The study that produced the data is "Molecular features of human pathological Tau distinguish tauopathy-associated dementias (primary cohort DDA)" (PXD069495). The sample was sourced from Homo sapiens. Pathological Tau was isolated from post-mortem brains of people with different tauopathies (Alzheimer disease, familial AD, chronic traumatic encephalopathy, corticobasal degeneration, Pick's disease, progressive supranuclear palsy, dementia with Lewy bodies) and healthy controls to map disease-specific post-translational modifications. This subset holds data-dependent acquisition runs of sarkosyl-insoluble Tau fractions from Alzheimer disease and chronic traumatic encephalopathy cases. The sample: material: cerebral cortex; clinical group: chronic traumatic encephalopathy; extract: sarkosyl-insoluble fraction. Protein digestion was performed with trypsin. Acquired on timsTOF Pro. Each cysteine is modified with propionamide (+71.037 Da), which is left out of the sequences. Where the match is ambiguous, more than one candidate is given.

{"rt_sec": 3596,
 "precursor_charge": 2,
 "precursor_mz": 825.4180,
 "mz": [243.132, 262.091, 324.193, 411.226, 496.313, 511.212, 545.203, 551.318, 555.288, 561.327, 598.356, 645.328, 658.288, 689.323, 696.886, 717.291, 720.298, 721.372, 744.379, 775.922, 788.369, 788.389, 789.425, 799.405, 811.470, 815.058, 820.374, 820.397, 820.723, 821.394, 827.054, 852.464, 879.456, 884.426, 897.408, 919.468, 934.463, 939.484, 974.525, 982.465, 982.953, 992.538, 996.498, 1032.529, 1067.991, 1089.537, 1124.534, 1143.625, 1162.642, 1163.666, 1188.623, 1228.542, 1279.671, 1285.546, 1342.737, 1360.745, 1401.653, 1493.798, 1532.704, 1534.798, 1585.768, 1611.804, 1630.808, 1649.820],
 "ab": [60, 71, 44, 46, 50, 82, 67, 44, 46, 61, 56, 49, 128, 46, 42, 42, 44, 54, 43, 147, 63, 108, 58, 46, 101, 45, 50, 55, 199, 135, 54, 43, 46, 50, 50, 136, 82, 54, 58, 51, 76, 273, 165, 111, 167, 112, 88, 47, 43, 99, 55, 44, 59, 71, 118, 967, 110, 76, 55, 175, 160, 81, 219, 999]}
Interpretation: DCPTGILNVDEFKK (confidence 0.99)
Modifications: only the fixed ones
Elemental formula: C72H116N18O24S
Calculated monoisotopic mass: 1648.8131 Da
Precursor error: +5.1 ppm
Share of listed intensity explained: 43%
Bonds covered: 8 of 13
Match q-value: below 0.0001
Protein: Neuron-specific calcium-binding protein hippocalcin (HPCA, P84074)
Neutral mass: 1648.821 Da
Identified fragments: 262.091 a2; 545.203 b5; 551.318 y4; 658.288 b6; 879.456 y7; 974.525 y8-18; 992.538 y8; 1162.642 y10; 1228.542 b11; 1342.737 y12-18; 1360.745 y12; 1534.798 y13; 1649.820 parent